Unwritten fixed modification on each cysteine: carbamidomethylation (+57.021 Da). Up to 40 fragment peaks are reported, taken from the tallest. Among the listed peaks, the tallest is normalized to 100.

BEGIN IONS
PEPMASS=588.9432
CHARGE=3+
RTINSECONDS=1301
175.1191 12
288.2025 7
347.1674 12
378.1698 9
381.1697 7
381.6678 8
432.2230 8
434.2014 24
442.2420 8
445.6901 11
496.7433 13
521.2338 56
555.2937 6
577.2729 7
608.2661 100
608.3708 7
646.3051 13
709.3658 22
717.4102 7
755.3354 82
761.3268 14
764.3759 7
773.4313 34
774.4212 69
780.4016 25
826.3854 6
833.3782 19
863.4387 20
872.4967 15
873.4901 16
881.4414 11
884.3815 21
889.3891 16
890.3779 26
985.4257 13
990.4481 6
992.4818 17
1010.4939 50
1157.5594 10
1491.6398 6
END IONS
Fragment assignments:
* 175.12 = y1
* 347.17 = y3
* 434.20 = y4
* 521.23 = y5
* 608.27 = y6
* 755.34 = y7
* 378.17 = y7++
* 884.38 = y8
* 985.43 = y9
* 833.38 = y16++
* 709.37 = b7
* 780.40 = b8
* 881.44 = b9
* 1010.49 = b10
* 1157.56 = b11
* 863.44 = b9-H2O
* 432.22 = b9-H2O++
* 992.48 = b10-H2O
* 496.74 = b10-H2O++
Suggested sequence: VSQTHGVATEFSSSGDR (prob. 0.99)
Mods: none
Error: +0.2 ppm
Explained intensity: 64%
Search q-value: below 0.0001
Species: Ferrimicrobium acidiphilum
Order not shown by the fragments: S2-V7, G15-D16
Likely interfering peptide: GRVEGM[Oxidation]DQVGSNQVIR [z=3] - y2 288.20, b4 442.24, b7 761.33, y7 773.43, y8 872.50, b8 889.39

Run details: The origin of the sample is Ferrimicrobium acidiphilum DSM 19497. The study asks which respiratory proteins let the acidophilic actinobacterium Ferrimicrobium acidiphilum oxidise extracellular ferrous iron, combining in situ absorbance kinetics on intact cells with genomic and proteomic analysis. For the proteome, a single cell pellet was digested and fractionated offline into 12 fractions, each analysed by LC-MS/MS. Conditions of this sample: strain: DSM 19497; material: cells. Digestion enzyme: trypsin. Spectra from Orbitrap Fusion, fragmentation method HCD.